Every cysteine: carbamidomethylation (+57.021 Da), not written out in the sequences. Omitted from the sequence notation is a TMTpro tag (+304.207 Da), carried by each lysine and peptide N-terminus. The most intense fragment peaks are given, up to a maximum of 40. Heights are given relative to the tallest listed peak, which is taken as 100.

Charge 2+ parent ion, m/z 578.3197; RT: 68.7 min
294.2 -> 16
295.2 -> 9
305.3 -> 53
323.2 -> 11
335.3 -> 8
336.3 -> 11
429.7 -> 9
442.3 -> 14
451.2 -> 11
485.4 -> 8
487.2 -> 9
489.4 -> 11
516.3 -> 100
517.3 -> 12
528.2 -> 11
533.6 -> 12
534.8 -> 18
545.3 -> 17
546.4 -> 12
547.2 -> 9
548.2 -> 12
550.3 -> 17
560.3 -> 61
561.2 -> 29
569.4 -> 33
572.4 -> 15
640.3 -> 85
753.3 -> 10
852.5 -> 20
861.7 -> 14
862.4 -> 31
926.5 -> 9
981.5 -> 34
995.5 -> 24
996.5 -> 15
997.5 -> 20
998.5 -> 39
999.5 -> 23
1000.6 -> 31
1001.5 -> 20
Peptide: YGDIVER (prob. 90%)
Chemical formula: C45[13C]7H83N11[15N]2O16
Calculated mass: 1154.6256 Da
Mass error: -0.7 ppm
Matched intensity: 33%
Backbone bonds with an ion: 4 of 6
Organism: Homo sapiens
Residues whose order the peaks leave open: Y1-D3
Ion assignments: 516.3 y_4; 640.3 b_3; 981.5 b_6; 569.4 precursor-H2O++; 852.5 b_5; 517.3 y_4 iso1; 753.3 b_4

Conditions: Organism: Homo sapiens. Recorded for this sample: strain: HEK293; material: streptavidin pulldown of cell lysate; extract: biotinylated proteins (BASU proximity labelling, streptavidin enrichment); mixed conditions: ZIKV sfRNA-BoxB or control RNA motif, Zika virus or mock infection. Proteolysis was carried out with trypsin. Spectra were recorded on Q Exactive HF using CID fragmentation. Fragments were measured at unit resolution, so match them within 0.5 m/z.